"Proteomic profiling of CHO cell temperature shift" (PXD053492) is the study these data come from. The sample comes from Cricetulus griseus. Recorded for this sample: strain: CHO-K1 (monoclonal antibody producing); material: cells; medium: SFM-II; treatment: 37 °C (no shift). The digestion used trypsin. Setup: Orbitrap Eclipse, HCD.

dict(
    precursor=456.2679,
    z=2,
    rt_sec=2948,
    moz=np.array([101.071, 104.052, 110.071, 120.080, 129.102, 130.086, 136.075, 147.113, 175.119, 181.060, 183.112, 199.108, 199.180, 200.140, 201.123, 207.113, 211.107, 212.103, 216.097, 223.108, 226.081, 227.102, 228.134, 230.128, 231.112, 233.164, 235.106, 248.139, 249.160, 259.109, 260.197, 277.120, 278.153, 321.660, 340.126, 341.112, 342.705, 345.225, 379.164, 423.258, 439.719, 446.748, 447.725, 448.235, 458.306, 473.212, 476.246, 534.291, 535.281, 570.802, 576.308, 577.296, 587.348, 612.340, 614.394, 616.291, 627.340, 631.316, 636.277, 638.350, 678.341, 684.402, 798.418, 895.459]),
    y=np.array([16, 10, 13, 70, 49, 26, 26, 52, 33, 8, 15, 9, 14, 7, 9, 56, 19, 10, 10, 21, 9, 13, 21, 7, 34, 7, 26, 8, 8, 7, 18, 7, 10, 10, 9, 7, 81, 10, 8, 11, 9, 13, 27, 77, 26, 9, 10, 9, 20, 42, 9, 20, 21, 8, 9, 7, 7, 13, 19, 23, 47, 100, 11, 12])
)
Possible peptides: {"LNPEIVAR": "firm, 99%"}
Mods: none | Calculated monoisotopic mass: 910.5236 Da | Error: -2.6 ppm | Intensity explained: 24% | Precursor neutral mass: 910.521 Da
Identified fragments: 175.119 y1; 200.140 a2; 211.107 b2-NH3; 228.134 b2; 342.705 y6++; 345.225 y3; 458.306 y4; 587.348 y5; 684.402 y6